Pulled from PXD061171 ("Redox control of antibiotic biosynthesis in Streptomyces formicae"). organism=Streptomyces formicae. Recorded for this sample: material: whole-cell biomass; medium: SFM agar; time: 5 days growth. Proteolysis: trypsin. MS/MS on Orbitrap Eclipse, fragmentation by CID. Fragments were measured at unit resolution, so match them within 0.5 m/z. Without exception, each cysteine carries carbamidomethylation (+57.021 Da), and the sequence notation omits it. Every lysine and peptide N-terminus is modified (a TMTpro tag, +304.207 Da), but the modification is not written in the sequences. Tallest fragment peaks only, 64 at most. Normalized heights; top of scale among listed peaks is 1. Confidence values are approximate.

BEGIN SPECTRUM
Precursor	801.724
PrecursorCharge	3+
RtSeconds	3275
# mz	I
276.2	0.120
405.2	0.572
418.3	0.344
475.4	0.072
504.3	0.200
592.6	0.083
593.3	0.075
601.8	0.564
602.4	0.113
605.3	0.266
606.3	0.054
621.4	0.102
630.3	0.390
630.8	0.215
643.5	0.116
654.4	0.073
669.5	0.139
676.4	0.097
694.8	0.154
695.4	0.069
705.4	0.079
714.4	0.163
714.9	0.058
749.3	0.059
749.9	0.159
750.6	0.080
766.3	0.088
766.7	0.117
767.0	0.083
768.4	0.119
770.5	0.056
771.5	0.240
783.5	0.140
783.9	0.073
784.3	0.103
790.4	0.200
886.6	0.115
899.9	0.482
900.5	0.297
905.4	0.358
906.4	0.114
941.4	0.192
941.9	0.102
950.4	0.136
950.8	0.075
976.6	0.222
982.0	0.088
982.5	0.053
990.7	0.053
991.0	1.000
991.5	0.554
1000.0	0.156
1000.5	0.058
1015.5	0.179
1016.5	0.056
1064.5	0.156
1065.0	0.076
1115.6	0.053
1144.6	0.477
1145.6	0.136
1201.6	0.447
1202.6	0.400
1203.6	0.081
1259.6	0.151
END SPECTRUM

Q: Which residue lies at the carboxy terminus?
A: Arginine, written R.

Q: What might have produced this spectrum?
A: IGPAQDEEGPEADNATVETR
Reliability: very strong

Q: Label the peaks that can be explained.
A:
276.2	y2
405.2	y3
504.3	y4
605.3	y5
676.4	y6
790.4	y7
905.4	y8
976.6	y9
601.8	y11^2
1259.6	y12
630.3	y12^2
694.8	y13^2
418.3	b1
475.4	b2
643.5	b4
771.5	b5
886.6	b6
1015.5	b7
1144.6	b8
1201.6	b9
714.4	b11^2
749.9	b12^2
899.9	b15^2
950.4	b16^2
1000.0	b17^2
1064.5	b18^2
621.4	y12-H2O^2
705.4	b11-H2O^2
941.4	b16-H2O^2
991.0	b17-H2O^2
606.3	y5 13C
906.4	y8 13C
1016.5	b7 13C
1145.6	b8 13C

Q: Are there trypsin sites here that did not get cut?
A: The peptide contains none.

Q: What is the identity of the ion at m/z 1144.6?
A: At m/z 1144.6 the ion is b8, which denotes the first 8 residues (IGPAQDEE), charge 1+.

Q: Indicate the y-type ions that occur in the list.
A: y2, y3, y4, y5, y6, y7, y8, y9, y11, y12 and y13.